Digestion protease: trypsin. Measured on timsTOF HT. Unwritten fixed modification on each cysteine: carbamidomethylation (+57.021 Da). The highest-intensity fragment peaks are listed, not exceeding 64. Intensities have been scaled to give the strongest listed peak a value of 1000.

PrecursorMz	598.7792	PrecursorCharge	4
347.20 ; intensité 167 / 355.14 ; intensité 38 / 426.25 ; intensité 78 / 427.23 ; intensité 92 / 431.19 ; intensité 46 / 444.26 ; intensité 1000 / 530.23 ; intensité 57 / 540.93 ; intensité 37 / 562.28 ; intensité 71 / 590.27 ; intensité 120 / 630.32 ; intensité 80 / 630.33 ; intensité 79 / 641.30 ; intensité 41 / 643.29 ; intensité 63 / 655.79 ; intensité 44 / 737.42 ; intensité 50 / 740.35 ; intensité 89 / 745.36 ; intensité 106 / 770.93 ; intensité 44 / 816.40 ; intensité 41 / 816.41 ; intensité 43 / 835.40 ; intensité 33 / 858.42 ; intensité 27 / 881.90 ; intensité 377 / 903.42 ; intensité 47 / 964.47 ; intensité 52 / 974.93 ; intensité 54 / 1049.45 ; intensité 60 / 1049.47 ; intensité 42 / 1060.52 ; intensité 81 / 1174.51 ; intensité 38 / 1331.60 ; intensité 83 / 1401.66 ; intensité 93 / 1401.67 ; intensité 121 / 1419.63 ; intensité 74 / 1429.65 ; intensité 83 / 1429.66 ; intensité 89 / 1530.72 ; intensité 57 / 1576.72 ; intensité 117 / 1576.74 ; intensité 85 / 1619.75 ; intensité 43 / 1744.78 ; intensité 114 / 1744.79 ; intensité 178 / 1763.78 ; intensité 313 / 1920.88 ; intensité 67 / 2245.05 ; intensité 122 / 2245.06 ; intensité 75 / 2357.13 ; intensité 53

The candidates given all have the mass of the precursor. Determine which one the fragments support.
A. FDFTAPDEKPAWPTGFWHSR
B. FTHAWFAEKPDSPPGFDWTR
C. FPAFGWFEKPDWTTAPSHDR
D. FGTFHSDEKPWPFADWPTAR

Answer: D
Matches among the b and y ions: 1 for A, 2 for B, 1 for C and 14 for D.

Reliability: 90%
Fragment assignments:
444.26,y4
881.90,b15++
347.20,y3
2245.05,y19
590.27,b5
1576.72,b13
1744.78,b15-H2O
745.36,y6
1401.66,a12
427.23,y4-NH3
1429.65,b12
1060.52,y9
630.33,y5
426.25,y4-H2O
562.28,a5
974.93,b16++
1049.47,b9
816.40,y7
858.42,y14++